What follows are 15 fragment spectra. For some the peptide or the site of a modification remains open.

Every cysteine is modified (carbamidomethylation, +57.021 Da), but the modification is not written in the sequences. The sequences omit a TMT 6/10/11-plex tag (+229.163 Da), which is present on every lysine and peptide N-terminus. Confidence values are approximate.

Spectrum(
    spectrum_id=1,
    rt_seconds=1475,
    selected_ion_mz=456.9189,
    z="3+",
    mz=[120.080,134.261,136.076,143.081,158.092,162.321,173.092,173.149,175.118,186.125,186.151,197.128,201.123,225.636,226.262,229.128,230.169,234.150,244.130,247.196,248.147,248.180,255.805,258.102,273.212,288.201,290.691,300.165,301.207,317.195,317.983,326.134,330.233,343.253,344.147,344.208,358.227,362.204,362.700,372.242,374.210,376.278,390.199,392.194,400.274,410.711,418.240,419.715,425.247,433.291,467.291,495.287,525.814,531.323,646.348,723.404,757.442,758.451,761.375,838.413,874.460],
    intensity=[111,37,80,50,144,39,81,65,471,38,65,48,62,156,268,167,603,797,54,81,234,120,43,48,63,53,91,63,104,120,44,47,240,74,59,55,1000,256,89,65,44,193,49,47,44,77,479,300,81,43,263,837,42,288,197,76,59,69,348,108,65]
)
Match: QHLDDITAAR, probability 0.99
Modifications: only the fixed ones; Precursor error: -0.8 ppm; Cleavages seen: 8 of 9; Organism: Homo sapiens; Neutral mass: 1367.735 Da
What each peak is:
- b1, 358.227
- b2, 495.287
- whole tag, 230.169
- y4, 418.240
- y1, 175.118
- y7, 761.375
- b5(2+), 419.715
- y5, 531.323
- a2, 467.291
- b4(2+), 362.204
- a1, 330.233
- b2(2+), 248.147
- y6, 646.348
- y2-NH3, 229.128
- y1-NH3, 158.092
- y3, 317.195
- TA internal, 173.092
- b5-H2O(2+), 410.711
- b4, 723.404
- y8, 874.460
- y3-NH3, 300.165
- TAA internal, 244.130
- AA internal, 143.081

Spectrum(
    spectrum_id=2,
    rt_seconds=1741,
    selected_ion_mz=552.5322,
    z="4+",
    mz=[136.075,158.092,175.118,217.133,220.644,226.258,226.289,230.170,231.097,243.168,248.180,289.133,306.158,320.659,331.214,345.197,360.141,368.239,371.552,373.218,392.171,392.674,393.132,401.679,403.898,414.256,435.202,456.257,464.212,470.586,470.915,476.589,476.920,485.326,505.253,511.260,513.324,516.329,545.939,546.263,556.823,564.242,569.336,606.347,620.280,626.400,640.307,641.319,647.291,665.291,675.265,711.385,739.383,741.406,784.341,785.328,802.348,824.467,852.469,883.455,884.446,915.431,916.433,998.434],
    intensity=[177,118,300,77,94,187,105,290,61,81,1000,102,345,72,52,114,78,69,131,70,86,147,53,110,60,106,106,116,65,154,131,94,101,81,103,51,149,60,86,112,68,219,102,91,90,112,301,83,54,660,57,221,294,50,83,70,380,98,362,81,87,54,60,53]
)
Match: THTGEKPFACDICGR, probability 0.90
Modifications: only the fixed ones; Precursor error: -1.4 ppm; Cleavages seen: 7 of 14; Organism: Homo sapiens; Neutral mass: 2206.100 Da
What each peak is:
- y1, 175.118
- whole tag, 230.170
- b6(3+), 371.552
- y1-NH3, 158.092
- y4, 505.253
- y5, 620.280
- y3, 392.171
- b6(2+), 556.823
- b7(3+), 403.898
- b1, 331.214

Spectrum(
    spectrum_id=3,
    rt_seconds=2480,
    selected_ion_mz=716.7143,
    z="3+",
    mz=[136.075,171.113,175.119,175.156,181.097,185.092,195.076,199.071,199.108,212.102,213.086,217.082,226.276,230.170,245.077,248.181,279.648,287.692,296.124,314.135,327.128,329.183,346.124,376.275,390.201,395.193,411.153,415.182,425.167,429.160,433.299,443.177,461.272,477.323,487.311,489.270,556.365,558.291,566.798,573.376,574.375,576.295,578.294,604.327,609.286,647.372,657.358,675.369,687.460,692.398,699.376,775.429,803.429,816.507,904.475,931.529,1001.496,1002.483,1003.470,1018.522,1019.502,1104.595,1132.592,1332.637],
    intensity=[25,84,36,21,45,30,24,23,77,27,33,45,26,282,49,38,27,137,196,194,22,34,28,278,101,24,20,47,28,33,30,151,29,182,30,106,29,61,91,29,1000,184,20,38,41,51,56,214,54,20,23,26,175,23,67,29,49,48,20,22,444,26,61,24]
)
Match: CVSVQTDPTDEIPTK, probability 0.99
Modifications: only the fixed ones; Precursor error: +1.2 ppm; Cleavages seen: 12 of 14; Organism: Homo sapiens; Neutral mass: 2147.121 Da
What each peak is:
- y3, 574.375
- b7, 1019.502
- whole tag, 230.170
- y1, 376.275
- b4, 675.369
- TDP-H2O internal, 296.124
- TDP internal, 314.135
- y2, 477.323
- b5, 803.429
- PTDE internal, 443.177
- y3(2+), 287.692
- b2, 489.270
- b1, 390.201
- PT-CO internal, 171.113
- PT internal, 199.108
- b6, 904.475
- b3-H2O, 558.291
- b4-H2O, 657.358
- y4, 687.460
- a4, 647.372
- DE internal, 245.077
- b7-H2O, 1001.496
- b7-NH3, 1002.483
- TDPT internal, 415.182
- PT-H2O internal, 181.097
- TD internal, 217.082
- VQT internal, 329.183
- DPTD internal, 429.160
- DP internal, 213.086
- DP-CO internal, 185.092
- a2, 461.272
- y3-H2O, 556.365
- y6, 931.529
- TDE internal, 346.124
- a5, 775.429
- b10, 1332.637
- y5, 816.507
- TD-H2O internal, 199.071

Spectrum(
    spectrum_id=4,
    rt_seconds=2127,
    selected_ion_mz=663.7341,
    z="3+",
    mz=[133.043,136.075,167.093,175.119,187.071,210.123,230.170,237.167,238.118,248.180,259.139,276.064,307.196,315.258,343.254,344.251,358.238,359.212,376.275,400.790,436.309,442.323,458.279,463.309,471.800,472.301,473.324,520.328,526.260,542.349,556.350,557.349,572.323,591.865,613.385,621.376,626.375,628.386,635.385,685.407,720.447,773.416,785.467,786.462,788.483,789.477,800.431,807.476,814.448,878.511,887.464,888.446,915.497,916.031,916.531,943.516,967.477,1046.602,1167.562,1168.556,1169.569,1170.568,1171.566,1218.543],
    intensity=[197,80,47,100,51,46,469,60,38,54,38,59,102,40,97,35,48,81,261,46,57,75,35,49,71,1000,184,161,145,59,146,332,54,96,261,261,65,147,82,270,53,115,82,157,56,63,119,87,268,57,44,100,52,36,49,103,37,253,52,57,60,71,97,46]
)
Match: QKLDPAASVTGSK, probability 0.99
Modifications: only the fixed ones; Precursor error: -3.5 ppm; Cleavages seen: 8 of 12; Organism: Homo sapiens; Neutral mass: 1988.180 Da
What each peak is:
- b4(2+), 472.301
- whole tag, 230.170
- y1, 376.275
- y4, 621.376
- y9, 1046.602
- y3, 520.328
- b6(2+), 556.350
- b7(2+), 591.865
- y6, 807.476
- b8(2+), 635.385
- b8-H2O(2+), 626.375
- y7, 878.511
- y5, 720.447
- y2, 463.309

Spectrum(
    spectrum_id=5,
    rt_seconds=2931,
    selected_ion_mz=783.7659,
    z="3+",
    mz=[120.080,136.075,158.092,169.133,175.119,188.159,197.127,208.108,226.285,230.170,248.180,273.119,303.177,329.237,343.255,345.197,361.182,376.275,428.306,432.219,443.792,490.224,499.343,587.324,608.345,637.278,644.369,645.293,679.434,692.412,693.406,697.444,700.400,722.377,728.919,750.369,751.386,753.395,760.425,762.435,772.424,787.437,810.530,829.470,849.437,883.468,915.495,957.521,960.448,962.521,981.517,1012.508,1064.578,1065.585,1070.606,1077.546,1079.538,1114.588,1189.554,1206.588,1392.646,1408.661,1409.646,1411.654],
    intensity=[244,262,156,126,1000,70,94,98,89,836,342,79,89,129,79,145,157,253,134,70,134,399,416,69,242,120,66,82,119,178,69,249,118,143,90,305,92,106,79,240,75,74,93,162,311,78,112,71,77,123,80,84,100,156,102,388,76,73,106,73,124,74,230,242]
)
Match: LKGEMM(+15.99)DLQHGSLFLR, probability 0.55 or LKGEM(+15.99)MDLQHGSLFLR, probability 0.35
Positional isomers that this scan does not fully resolve.
Organism: Homo sapiens; Neutral mass: 2348.276 Da
What each peak is for the leading candidate:
- y1, 175.119
- whole tag, 230.170
- b11-NH3(2+), 849.437
- imm. F, 120.080
- p-CH4SO(3+), 762.435
- y6, 692.412
- y7, 829.470
- y1-NH3, 158.092
- b4(2+), 443.792
- y9, 1070.606
- b1, 343.255
- y8, 957.521

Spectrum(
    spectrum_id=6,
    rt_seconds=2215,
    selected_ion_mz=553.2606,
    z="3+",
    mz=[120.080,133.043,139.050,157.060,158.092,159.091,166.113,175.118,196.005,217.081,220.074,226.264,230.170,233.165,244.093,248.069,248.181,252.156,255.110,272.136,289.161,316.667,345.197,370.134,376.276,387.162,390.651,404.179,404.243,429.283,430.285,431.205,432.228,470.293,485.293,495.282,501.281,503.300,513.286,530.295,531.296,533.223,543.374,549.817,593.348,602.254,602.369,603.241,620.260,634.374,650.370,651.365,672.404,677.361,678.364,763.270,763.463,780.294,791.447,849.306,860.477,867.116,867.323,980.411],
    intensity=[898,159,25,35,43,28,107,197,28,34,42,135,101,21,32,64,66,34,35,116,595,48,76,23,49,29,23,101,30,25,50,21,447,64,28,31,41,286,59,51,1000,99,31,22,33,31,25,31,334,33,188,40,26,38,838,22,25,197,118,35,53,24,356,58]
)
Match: DSVFLSCSEDNR, probability 0.99
Modifications: only the fixed ones; Precursor error: -1.0 ppm; Cleavages seen: 9 of 11; Organism: Homo sapiens; Neutral mass: 1656.760 Da
What each peak is:
- b3, 531.296
- imm. F, 120.080
- b4, 678.364
- y2, 289.161
- b2, 432.228
- y7, 867.323
- y5, 620.260
- a3, 503.300
- y1, 175.118
- y6, 780.294
- a4, 650.370
- imm. C(cam), 133.043
- b5, 791.447
- y2-NH3, 272.136
- whole tag, 230.170
- b1, 345.197
- SC internal, 248.069
- b3-H2O, 513.286
- y8, 980.411
- y1-NH3, 158.092
- SC-CO internal, 220.074
- y7-H2O, 849.306
- SE internal, 217.081
- y5-H2O, 602.254
- y3-NH3, 387.162
- y6(2+), 390.651
- y6-NH3, 763.270

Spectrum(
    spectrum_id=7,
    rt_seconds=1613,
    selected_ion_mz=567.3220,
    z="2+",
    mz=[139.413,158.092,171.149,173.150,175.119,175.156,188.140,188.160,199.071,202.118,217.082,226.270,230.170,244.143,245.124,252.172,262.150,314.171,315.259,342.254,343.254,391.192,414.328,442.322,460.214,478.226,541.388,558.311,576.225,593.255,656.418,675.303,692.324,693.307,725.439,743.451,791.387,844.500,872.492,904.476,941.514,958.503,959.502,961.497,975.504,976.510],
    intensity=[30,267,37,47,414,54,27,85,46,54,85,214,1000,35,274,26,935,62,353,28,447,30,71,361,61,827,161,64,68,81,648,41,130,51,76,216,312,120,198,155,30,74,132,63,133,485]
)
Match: IVVDSESR, probability 0.99
Modifications: only the fixed ones; Precursor error: +0.3 ppm; Cleavages seen: 7 of 7; Organism: Homo sapiens; Neutral mass: 1132.629 Da
What each peak is:
- whole tag, 230.170
- y2, 262.150
- y4, 478.226
- b4, 656.418
- b1, 343.254
- y1, 175.119
- b2, 442.322
- a1, 315.259
- y7, 791.387
- y2-NH3, 245.124
- y1-NH3, 158.092
- b5, 743.451
- b6, 872.492
- b3, 541.388
- y6, 692.324
- a6, 844.500
- SE internal, 217.082
- y5, 593.255
- b5-H2O, 725.439
- a2, 414.328
- y5-NH3, 576.225
- p-H2O(2+), 558.311
- VVD internal, 314.171
- y4-H2O, 460.214
- SE-H2O internal, 199.071
- y2-H2O, 244.143
- b7-H2O, 941.514
- y3, 391.192

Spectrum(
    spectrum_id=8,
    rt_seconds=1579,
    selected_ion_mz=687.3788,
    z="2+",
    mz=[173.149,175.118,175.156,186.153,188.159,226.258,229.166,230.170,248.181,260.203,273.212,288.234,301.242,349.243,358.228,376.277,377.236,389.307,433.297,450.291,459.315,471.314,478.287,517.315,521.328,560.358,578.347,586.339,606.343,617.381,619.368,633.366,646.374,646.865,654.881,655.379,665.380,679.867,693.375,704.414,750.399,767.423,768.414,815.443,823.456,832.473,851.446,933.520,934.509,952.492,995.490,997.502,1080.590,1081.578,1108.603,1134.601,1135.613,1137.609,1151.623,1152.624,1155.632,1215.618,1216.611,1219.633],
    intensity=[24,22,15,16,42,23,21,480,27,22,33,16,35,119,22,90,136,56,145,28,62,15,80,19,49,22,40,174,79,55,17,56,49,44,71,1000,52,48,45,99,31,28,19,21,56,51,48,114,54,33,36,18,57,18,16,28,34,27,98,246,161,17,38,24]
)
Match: FTQSGTM(+15.99)K, probability 0.99
Modifications: oxidation on M7; Precursor error: +0.3 ppm; Cleavages seen: 7 of 7; Neutral mass: 1372.743 Da
What each peak is:
- p-CH4SO(2+), 655.379
- whole tag, 230.170
- b1, 377.236
- a1, 349.243
- y7-CH4SO, 933.520
- y5-CH4SO, 704.414
- y1, 376.277
- b2, 478.287
- b3, 606.343
- y2-CH4SO, 459.315
- a6, 823.456
- y4-CH4SO, 617.381
- a4, 665.380
- y6-CH4SO, 832.473
- b6, 851.446
- b4, 693.375
- a3, 578.347
- b5, 750.399
- a2, 450.291
- y3-CH4SO, 560.358
- y5, 768.414

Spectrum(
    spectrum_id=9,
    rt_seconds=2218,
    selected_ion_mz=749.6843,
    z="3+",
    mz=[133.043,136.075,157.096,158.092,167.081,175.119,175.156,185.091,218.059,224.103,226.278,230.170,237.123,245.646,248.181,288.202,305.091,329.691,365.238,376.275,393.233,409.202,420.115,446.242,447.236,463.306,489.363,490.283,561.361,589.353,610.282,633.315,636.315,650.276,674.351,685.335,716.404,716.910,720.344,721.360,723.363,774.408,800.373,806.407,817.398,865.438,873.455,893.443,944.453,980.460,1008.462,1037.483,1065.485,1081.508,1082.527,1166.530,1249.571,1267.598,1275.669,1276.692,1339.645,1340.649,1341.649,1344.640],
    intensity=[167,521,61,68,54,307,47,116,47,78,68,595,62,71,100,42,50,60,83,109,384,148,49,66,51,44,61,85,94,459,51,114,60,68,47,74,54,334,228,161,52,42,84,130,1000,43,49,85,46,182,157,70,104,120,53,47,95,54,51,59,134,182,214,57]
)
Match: YPVCGSDGTTYPSGCQLR, probability 0.99
Modifications: only the fixed ones; Precursor error: +0.5 ppm; Cleavages seen: 14 of 17; Organism: Homo sapiens; Neutral mass: 2246.031 Da
What each peak is:
- y7, 817.398
- whole tag, 230.170
- imm. Y, 136.075
- b3, 589.353
- b1, 393.233
- y1, 175.119
- y6, 720.344
- y8, 980.460
- imm. C(cam), 133.043
- b7, 1008.462
- y7(2+), 409.202
- b5, 806.407
- y9, 1081.508
- PS internal, 185.091
- y5, 633.315
- b8, 1065.485
- b10-H2O, 1249.571
- a3, 561.361
- b6, 893.443
- b2, 490.283
- y7-NH3, 800.373
- a1, 365.238
- a8, 1037.483
- y1-NH3, 158.092
- PS-CO internal, 157.096
- PS-H2O internal, 167.081
- CGS internal, 305.091
- CGSD internal, 420.115
- b9, 1166.530
- CG internal, 218.059
- a6, 865.438
- y2, 288.202

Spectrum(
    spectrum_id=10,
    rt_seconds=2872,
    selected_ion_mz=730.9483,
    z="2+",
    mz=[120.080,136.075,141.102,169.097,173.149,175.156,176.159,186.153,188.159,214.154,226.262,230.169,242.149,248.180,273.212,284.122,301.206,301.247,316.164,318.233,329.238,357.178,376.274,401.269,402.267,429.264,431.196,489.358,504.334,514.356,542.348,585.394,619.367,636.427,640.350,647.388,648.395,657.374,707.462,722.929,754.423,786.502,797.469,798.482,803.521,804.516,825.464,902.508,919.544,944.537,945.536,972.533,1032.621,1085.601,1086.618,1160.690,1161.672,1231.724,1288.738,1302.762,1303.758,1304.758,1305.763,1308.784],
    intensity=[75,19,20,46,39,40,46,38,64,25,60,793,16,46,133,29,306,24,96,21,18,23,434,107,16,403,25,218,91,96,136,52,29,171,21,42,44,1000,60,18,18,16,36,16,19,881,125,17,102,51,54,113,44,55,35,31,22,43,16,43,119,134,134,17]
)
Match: AQLDPAFIK, probability 0.99
Modifications: only the fixed ones; Precursor error: +1.1 ppm; Cleavages seen: 8 of 8; Organism: Homo sapiens; Neutral mass: 1459.882 Da
What each peak is:
- b4, 657.374
- y5, 804.516
- whole tag, 230.169
- y1, 376.274
- b2, 429.264
- b1, 301.206
- y2, 489.358
- y3, 636.427
- b3, 542.348
- a1, 273.212
- b6, 825.464
- b7, 972.533
- a2, 401.269
- y6, 919.544
- a3, 514.356
- PAF internal, 316.164
- imm. F, 120.080
- y4, 707.462
- a7 M+1, 945.536
- a7, 944.537
- PA internal, 169.097
- y7, 1032.621
- a6, 797.469
- y8, 1160.690
- DPA internal, 284.122
- QL-CO internal, 214.154
- QLD internal, 357.178
- b4-NH3, 640.350
- PA-CO internal, 141.102
- b5, 754.423
- y6-NH3, 902.508
- QL internal, 242.149

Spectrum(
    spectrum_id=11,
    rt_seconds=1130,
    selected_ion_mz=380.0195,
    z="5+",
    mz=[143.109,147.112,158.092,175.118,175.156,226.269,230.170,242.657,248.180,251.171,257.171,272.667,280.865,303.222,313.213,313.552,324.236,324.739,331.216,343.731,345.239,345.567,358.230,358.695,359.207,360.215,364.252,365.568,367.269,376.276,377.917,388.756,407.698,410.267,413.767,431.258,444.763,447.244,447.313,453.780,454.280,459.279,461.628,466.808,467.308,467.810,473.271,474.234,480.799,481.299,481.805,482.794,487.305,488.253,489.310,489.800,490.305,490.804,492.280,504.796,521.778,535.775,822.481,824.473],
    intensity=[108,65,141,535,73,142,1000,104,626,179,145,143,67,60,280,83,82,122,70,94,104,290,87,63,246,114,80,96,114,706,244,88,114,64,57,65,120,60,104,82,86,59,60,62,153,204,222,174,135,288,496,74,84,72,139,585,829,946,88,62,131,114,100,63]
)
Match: EDSQRPGAHLTVK, probability 0.90
Modifications: only the fixed ones; Precursor error: -1.0 ppm; Cleavages seen: 5 of 12; Neutral mass: 1895.061 Da
What each peak is:
- whole tag, 230.170
- y1, 376.276
- b1, 359.207
- b2, 474.234
- b8(2+), 535.775
- y4(2+), 345.239
- a1, 331.216
- y5(2+), 413.767

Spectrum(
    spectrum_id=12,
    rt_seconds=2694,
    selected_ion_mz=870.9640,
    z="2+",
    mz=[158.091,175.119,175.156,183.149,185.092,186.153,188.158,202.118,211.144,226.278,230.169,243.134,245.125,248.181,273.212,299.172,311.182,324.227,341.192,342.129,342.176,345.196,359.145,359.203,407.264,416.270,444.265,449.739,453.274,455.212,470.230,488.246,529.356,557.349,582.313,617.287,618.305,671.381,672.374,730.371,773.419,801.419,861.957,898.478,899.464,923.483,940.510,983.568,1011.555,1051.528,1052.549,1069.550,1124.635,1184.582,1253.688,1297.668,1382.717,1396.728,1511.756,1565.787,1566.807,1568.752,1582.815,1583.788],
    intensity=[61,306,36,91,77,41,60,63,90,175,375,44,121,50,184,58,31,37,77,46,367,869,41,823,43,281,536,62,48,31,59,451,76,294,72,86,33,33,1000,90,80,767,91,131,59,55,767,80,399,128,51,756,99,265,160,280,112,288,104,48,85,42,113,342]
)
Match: DVIDEPIIEEPSR, probability 0.99
Modifications: only the fixed ones; Precursor error: -0.6 ppm; Cleavages seen: 11 of 12; Organism: Homo sapiens; Neutral mass: 1739.913 Da
What each peak is:
- b4, 672.374
- b1, 345.196
- y3, 359.203
- b5, 801.419
- y8, 940.510
- y9, 1069.550
- b2, 444.265
- y4, 488.246
- b7, 1011.555
- whole tag, 230.169
- y3-NH3, 342.176
- y1, 175.119
- b3, 557.349
- y12, 1396.728
- a2, 416.270
- y11, 1297.668
- y10, 1184.582
- b9, 1253.688
- b6, 898.478
- y2-NH3, 245.125
- b10, 1382.717
- b8, 1124.635
- PI-CO internal, 183.149
- p-H2O(2+), 861.957
- PI internal, 211.144
- y6, 730.371
- y5, 617.287
- b12, 1566.807
- a5, 773.419
- PS internal, 185.092
- y3-H2O, 341.192
- a3, 529.356
- PIIEE internal, 582.313
- y1-NH3, 158.091
- y4-H2O, 470.230
- y8-NH3, 923.483
- DEP internal, 342.129
- IE internal, 243.134
- PII internal, 324.227
- IDEP internal, 455.212

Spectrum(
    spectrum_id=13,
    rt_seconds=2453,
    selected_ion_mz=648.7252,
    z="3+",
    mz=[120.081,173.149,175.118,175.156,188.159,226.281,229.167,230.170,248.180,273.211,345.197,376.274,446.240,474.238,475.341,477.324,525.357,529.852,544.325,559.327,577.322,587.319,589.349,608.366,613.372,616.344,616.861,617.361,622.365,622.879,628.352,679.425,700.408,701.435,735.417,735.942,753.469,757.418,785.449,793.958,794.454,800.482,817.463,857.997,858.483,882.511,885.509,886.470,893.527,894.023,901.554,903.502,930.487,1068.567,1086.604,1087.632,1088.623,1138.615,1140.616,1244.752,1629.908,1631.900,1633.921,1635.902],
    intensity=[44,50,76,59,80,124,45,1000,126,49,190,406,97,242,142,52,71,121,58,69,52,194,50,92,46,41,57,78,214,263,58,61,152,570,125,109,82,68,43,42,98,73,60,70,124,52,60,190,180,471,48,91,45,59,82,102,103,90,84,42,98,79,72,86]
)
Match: DELLGEKPEVK, probability 0.99
Modifications: only the fixed ones; Precursor error: -0.5 ppm; Cleavages seen: 9 of 10; Organism: Homo sapiens; Neutral mass: 1943.154 Da
What each peak is:
- whole tag, 230.170
- y4, 701.435
- y1, 376.274
- y7(2+), 622.879
- b2, 474.238
- b7(2+), 622.365
- b3, 587.319
- b1, 345.197
- b6, 886.470
- b4, 700.408
- y2, 475.341
- b9(2+), 735.417
- y5(2+), 529.852
- a2, 446.240
- y10(2+), 800.482
- a3, 559.327
- b5, 757.418
- y8(2+), 679.425
- GEK internal, 544.325
- b7-H2O(2+), 613.372
- y7, 1244.752

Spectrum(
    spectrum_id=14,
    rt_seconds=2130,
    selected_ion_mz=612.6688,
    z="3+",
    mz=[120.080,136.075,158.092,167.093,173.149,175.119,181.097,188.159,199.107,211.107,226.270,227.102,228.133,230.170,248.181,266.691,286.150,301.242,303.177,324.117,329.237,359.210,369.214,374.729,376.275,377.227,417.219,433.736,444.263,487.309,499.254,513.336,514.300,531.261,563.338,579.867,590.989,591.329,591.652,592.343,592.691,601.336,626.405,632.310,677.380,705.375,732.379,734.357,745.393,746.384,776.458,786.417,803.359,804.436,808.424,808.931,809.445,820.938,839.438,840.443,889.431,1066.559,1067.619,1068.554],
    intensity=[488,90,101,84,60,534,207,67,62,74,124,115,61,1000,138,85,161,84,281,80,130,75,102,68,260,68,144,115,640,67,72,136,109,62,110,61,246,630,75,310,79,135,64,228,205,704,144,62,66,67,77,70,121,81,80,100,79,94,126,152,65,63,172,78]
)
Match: EIEMINESEKR, probability 0.90
Modifications: only the fixed ones; Precursor error: -1.0 ppm; Cleavages seen: 6 of 10; Organism: Homo sapiens; Neutral mass: 1834.985 Da
What each peak is:
- whole tag, 230.170
- y1, 175.119
- b4, 732.379
- b3, 601.336
- y1-NH3, 158.092
- y2(2+), 266.691
- b1, 359.210
- y4(2+), 374.729

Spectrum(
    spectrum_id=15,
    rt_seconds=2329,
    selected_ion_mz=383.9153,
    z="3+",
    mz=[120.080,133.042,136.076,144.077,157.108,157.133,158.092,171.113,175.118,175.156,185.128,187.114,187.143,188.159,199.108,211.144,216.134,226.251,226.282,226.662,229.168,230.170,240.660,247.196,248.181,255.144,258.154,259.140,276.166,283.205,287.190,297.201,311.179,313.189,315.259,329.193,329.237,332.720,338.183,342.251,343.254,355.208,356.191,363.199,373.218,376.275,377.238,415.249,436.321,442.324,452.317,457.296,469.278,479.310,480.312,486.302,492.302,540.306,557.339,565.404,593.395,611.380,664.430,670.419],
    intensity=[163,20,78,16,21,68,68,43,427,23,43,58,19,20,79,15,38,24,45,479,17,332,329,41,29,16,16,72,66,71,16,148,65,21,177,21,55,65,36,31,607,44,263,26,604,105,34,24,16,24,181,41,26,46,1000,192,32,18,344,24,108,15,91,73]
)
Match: LHLAIPTR, probability 0.99
Modifications: only the fixed ones; Precursor error: +0.7 ppm; Cleavages seen: 7 of 7; Organism: Homo sapiens; Neutral mass: 1148.724 Da
What each peak is:
- b2, 480.312
- b1, 343.254
- y3, 373.218
- y1, 175.118
- y5, 557.339
- whole tag, 230.170
- b2(2+), 240.660
- y3-NH3, 356.191
- y4, 486.302
- a2, 452.317
- a1, 315.259
- b3(2+), 297.201
- b3, 593.395
- b4, 664.430
- PT internal, 199.108
- y6, 670.419
- y2-NH3, 259.140
- y1-NH3, 158.092
- LA-CO internal, 157.133
- y2, 276.166
- b4(2+), 332.720
- y3(2+), 187.114
- b7-H2O(2+), 479.310
- y3-H2O, 355.208
- LA internal, 185.128
- PT-CO internal, 171.113
- y4-NH3, 469.278
- a3, 565.404
- y1-H2O, 157.108
- y2-H2O, 258.154
- IP internal, 211.144

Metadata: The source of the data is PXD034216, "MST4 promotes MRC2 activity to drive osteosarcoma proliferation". The origin of the sample is Homo sapiens. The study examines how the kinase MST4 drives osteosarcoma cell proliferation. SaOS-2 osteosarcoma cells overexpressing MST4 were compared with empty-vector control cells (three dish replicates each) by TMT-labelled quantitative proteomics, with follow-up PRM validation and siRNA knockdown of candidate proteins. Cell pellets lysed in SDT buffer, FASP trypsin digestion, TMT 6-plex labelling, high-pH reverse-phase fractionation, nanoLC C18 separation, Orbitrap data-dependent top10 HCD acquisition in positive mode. The sample: strain: SaOS-2; material: osteosarcoma cells; tmt mix: MST4 overexpression and empty vector control, three replicates each. Digestion: trypsin. Recorded with HCD fragmentation (instrument: Orbitrap Fusion).